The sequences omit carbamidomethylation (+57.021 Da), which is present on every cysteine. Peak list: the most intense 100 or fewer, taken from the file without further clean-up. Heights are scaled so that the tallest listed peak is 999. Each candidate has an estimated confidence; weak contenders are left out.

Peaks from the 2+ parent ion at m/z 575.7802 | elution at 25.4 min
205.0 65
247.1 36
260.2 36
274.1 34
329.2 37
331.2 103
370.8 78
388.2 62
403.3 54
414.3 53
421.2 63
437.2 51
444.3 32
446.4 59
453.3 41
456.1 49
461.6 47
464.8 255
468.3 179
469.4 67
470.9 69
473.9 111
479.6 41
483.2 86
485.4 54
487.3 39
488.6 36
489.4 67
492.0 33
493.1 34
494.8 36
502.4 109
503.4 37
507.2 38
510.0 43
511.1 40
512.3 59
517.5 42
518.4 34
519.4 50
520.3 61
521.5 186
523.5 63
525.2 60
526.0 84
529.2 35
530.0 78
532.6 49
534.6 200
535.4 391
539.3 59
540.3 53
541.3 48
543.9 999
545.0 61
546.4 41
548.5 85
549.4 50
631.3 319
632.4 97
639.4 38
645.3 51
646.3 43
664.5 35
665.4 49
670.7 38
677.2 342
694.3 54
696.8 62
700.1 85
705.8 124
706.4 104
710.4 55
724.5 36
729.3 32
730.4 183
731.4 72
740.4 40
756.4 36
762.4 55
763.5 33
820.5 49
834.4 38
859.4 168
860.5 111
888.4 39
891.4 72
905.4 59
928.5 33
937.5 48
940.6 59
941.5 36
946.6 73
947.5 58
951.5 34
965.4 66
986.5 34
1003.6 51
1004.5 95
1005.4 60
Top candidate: M[Oxidation]GSEVYHALK (0.99)
Mods: oxidation on M1
Calculated mass: 1149.5488 Da
Intensity explained: 29%
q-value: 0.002
Residues whose order the peaks leave open: none
Annotated peaks: y2 (260.2) | y3 (331.2) | y4 (468.3) | y5 (631.3) | y6 (730.4) | y7 (859.4) | y8 (946.6) | y8²⁺ (473.9) | y9 (1003.6) | y9²⁺ (502.4) | b2 (205.0) | b4 (421.2) | b8 (891.4) | b9 (1004.5) | y8-H2O (928.5) | y8-H2O²⁺ (464.8) | b3-H2O (274.1) | y4 13C (469.4) | y5 13C (632.4) | y6 13C (731.4) | y7 13C (860.5) | b9 13C (1005.4)

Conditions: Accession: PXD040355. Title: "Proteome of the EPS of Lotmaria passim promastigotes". The study characterises the protein composition of extracellular polymeric substances (EPS) with extracellular vesicles secreted by promastigotes of the honeybee trypanosomatid parasite Lotmaria passim. EPS from late-log cultures was collected by ultracentrifugation and profiled by LC-MS/MS, and the protein list was compared with published vesicle proteomes of other trypanosomatids. The sample: organism: Lotmaria passim; material: extracellular polymeric substances with extracellular vesicles from promastigotes; time: late-log phase; extract: 100,000 x g ultracentrifugation pellet, in-gel trypsin digest. Proteolytic enzyme: trypsin. The mass spectrometer used was LTQ Orbitrap Velos, with CID as the fragmentation method. Fragment masses are of low resolution, good to about 0.5 m/z.